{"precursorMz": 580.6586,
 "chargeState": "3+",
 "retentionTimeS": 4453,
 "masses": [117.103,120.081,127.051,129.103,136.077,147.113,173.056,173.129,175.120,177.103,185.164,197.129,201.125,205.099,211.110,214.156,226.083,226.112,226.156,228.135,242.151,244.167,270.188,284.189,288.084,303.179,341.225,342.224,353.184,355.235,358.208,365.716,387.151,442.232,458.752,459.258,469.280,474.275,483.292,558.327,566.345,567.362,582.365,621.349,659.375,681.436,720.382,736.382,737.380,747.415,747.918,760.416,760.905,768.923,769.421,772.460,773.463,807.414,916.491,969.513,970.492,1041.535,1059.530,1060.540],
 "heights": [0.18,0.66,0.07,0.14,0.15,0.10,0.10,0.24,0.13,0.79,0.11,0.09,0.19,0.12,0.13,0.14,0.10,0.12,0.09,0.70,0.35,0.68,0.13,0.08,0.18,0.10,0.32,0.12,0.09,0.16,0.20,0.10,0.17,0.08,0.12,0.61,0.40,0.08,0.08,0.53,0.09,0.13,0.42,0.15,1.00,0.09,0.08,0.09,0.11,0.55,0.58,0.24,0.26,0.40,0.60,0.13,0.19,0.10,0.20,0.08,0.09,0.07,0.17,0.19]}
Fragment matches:
- y1 +K, 147.113
- y2 +P, 244.167
- y3 +N, 358.208
- y4 +T, 459.258
- y5 +V, 558.327
- y6 +T, 659.375
- y7 +L, 772.460
- y10 +GDD, 1059.530
- b2 +VQ, 228.135
- b4 +IQ, 469.280
- b5 +I, 582.365
- b6 +V, 681.436
- y1-H2O, 129.103
- y2-H2O, 226.156
- y4-NH3, 442.232
- y10-H2O, 1041.535
- y14-H2O²⁺, 747.918
- b2-NH3, 211.110
- int. GD, 173.056
- int. TV-CO, 173.129
- int. TV, 201.125
- int. QI-CO, 214.156
- int. QI, 242.151
- int. GDD, 288.084
- int. IQI, 355.235
- int. VGDD, 387.151
- int. QIQI, 483.292
- y10+i, 1060.540
Possible peptides:
1. VQIQIVGDDLTVTNPK - 99%
PTMs: none
Monoisotopic mass: 1738.9465 Da
Precursor mass error: +4.3 ppm
Share of listed intensity explained: 53%
Cleavages seen: 11 of 15
From protein: Beta-enolase (ENO3, A0ABM5EJR9)
Taxon: Pogona vitticeps
Precursor neutral mass: 1738.954 Da
Stretches of unproven order: V1-Q2, I3-Q4, G7-D9

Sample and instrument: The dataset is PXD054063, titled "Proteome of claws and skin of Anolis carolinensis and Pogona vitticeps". Species listed for the study: Anolis carolinensis and Pogona vitticeps. Conditions of this sample: material: back skin. For digestion, trypsin was used. For these measurements the instrument was Orbitrap Exploris 480 and fragmentation was done by HCD.